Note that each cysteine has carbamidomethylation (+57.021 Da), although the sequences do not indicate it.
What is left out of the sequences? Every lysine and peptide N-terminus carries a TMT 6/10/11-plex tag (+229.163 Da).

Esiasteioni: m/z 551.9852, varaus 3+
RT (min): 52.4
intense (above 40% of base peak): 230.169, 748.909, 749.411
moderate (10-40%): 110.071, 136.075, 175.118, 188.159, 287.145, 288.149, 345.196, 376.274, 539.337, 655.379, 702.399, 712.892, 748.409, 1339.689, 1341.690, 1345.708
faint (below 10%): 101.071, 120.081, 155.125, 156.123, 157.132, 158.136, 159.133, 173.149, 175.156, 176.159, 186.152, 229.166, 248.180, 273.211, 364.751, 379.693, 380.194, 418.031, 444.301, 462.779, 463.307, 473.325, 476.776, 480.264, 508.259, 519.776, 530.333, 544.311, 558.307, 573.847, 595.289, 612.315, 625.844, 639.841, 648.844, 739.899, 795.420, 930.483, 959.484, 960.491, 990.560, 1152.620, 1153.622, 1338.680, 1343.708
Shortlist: {"DYSKYYK": 0.99}
Modified residues: only the fixed ones; Precursor error: -2.7 ppm; Backbone bonds with an ion: 6 of 6; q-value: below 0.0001; Precursor neutral mass: 1652.934 Da
Fragment ions:
Imm-Y	136.075
tag ion	230.169
b1	345.196
y1	376.274
b4 2+	476.776
a2	480.264
b2	508.259
y4 2+	530.333
y2	539.337
b5 2+	558.307
y5 2+	573.847
b3	595.289
b6 2+	639.841
y6 2+	655.379
y3	702.399

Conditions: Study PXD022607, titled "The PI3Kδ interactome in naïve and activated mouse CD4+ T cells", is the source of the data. Organism(s): Mus musculus. Recorded for this sample: material: CD4+ T cell blasts; extract: streptavidin affinity purification; mixed: p110δ-AviTag vs control pull-down, unstimulated vs TCR-stimulated. Proteolytic enzyme: trypsin. Spectra from Q Exactive Plus, fragmentation method HCD.